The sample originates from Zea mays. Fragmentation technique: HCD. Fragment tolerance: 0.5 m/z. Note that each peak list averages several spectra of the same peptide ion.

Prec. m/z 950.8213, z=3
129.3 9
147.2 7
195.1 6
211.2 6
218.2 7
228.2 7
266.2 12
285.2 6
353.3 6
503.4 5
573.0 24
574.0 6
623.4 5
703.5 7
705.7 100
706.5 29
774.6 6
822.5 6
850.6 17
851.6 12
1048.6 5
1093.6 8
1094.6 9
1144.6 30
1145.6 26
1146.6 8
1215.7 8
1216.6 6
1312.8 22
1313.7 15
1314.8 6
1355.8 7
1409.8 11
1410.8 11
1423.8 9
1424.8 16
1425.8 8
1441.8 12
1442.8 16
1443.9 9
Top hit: VQGMALLHPFFLSPPAPGSEAAEGEVAK
P(correct): 90%
Elemental formula: C130H200N32O38S
Monoisotopic mass: 2849.4422 Da
Annotated peaks: {"y1": 147.2, "b2-NH3": 211.2, "y2": 218.2, "b2": 228.2, "b3": 285.2, "y5": 503.4, "y12 2+": 573.0, "y7": 703.5, "y15 2+": 705.7, "y8": 774.6, "a8": 822.5, "b8": 850.6, "b8 13C": 851.6, "b10": 1094.6, "y12": 1144.6, "y12 13C": 1145.6, "y13": 1215.7, "y13 13C": 1216.6, "y14": 1312.8, "y14 13C": 1313.7, "y15": 1409.8, "y15 13C": 1410.8, "b13-H2O": 1423.8, "b13-NH3": 1424.8, "b13-NH3 13C": 1425.8, "b13": 1441.8}